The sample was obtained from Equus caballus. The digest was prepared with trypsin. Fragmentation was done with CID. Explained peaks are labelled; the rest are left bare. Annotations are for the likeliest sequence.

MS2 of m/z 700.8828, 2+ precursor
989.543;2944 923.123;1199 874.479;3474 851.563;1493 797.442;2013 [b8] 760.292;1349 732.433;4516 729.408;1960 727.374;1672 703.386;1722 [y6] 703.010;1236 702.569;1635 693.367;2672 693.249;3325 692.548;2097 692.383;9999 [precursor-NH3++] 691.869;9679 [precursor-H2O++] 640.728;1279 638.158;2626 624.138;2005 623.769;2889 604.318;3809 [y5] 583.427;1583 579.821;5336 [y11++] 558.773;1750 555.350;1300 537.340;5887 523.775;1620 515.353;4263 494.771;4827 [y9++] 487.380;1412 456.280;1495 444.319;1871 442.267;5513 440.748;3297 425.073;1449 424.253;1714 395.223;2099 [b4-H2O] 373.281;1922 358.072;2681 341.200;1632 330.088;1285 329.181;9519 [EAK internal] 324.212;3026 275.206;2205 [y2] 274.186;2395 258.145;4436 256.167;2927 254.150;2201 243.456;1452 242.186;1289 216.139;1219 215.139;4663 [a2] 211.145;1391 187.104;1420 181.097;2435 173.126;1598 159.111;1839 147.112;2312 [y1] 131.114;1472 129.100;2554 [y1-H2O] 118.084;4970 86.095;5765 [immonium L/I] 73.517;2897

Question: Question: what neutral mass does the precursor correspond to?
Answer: 1399.751 Da, where the mass equals 2 times (m/z − 1.00728).

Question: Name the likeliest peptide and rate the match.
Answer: ELIGPSTVEEAKK - 0.95

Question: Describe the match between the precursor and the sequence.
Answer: Against the calculated m/z of 700.8852, the error is -3.4 ppm.

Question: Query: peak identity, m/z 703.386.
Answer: The peak at m/z 703.386 is assigned to y6, which represents the last 6 residues (VEEAKK), charge 1+.

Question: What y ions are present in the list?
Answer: y1, y2, y5, y6, y9 and y11.

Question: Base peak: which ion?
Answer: You are looking at precursor-NH3++ at m/z 692.383, which corresponds to the whole peptide after loss of ammonia.